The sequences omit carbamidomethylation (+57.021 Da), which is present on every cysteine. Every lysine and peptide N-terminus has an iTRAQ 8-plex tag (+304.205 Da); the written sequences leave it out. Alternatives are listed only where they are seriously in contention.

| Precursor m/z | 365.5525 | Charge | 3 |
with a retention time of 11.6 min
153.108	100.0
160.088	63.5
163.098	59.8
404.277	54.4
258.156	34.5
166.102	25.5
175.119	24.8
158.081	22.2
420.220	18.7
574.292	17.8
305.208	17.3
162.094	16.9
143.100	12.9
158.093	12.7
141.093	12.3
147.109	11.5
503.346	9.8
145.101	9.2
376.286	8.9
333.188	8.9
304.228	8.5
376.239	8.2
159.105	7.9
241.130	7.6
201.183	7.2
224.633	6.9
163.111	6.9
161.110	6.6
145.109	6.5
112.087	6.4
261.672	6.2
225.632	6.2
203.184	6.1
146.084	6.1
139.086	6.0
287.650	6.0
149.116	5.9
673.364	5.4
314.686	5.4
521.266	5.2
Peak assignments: {"y(1)": 175.12, "y(3)": 333.19, "y(4)": 420.22, "y(5)": 521.27, "b(1)": 404.28, "b(2)": 503.35, "y(1)-17": 158.09, "y(2)-18": 258.16, "y(6)-18": 574.29, "y(6)-18^2": 287.65, "y(7)-18": 673.36, "a(1)": 376.29, "imm. R-17": 112.09}
Likeliest peptide: VVATSGTR, near certain, 99%
Modifications: only the fixed ones
Molecular formula: C39[13C]7H83N14[15N]O15
Calculated monoisotopic mass: 1093.6398 Da
Mass error: -3.8 ppm
Cleavages seen: 6 of 7
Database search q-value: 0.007

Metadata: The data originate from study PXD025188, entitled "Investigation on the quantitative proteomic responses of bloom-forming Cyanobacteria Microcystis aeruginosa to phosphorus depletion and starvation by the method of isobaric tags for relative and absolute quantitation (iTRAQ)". Species of origin: Microcystis aeruginosa. The study asks how phosphorus limitation changes the proteome of the bloom-forming cyanobacterium Microcystis aeruginosa FACHB-905 and its microcystin production. Cultures were grown for 7 days at 5.4, 0.054 or 0 mg/L phosphorus, and biological replicates were combined in one 8-plex iTRAQ experiment. The runs are the 15 SCX fractions of that single labelled mixture. Sample details: strain: FACHB-905; material: cells; medium: BG-11 with varied phosphorus; time: 7 days; mixed conditions: phosphorus 5.4 mg/L (2 replicates), 0.054 mg/L (3 replicates), 0 mg/L (3 replicates); fraction: SCX fraction 6. Proteins were subjected to digestion with trypsin. The mass spectrometer used was Q Exactive HF, with HCD as the fragmentation method.